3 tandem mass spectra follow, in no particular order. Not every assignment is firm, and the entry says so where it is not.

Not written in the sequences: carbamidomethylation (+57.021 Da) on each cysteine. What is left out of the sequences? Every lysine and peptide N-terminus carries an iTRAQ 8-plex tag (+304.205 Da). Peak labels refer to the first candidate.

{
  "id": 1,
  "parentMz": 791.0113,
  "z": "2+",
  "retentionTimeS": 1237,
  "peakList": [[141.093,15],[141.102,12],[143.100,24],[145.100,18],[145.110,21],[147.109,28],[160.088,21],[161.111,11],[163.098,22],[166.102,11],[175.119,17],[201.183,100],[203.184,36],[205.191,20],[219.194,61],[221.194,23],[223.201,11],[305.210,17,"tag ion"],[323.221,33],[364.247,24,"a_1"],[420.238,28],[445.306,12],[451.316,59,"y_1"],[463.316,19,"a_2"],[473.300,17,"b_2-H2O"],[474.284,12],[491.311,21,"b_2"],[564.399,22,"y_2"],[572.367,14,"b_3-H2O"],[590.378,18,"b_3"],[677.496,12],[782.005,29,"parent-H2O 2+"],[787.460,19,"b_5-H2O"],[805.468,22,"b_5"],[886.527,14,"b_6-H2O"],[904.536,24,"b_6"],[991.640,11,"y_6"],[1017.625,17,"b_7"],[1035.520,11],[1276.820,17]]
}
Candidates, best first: {"SVVSQVILK": "99%"}
Mass error: -2.7 ppm

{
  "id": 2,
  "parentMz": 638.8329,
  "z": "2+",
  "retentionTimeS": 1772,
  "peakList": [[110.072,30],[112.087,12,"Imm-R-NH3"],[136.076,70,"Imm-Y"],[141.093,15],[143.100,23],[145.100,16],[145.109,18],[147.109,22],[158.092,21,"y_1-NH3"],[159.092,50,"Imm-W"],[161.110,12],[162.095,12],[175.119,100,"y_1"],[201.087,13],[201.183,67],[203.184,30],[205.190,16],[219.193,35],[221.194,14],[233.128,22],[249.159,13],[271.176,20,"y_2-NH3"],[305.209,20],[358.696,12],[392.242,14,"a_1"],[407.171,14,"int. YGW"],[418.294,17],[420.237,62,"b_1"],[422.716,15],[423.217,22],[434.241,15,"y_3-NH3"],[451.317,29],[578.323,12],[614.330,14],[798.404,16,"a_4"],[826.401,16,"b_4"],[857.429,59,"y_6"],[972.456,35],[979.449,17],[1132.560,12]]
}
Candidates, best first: {"DYGWYLR": "75%"}

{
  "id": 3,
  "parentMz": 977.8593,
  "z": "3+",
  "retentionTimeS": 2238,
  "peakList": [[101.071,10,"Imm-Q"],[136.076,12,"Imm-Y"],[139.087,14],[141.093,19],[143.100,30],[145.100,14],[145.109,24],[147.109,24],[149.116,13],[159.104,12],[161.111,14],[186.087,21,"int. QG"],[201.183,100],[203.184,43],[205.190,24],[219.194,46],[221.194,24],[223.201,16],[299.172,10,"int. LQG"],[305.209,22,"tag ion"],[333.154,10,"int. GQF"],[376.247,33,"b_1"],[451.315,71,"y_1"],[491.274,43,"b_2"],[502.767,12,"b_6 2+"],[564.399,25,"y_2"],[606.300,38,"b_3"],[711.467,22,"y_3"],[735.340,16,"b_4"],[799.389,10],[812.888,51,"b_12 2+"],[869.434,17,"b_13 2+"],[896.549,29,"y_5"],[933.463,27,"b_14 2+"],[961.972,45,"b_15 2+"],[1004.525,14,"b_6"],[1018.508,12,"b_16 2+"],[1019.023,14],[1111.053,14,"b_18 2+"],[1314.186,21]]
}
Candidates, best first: {"ADDELRYPSSGELQGIGQFLK": "99%"}
Mass error: -1.3 ppm

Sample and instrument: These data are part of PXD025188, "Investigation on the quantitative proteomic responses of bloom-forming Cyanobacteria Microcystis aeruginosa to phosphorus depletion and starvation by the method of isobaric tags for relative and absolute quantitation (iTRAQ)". Sample from Microcystis aeruginosa. The study asks how phosphorus limitation changes the proteome of the bloom-forming cyanobacterium Microcystis aeruginosa FACHB-905 and its microcystin production. Cultures were grown for 7 days at 5.4, 0.054 or 0 mg/L phosphorus, and biological replicates were combined in one 8-plex iTRAQ experiment. The runs are the 15 SCX fractions of that single labelled mixture. The peptides come from proteins digested with trypsin. Instrument: Q Exactive HF (fragmentation by HCD).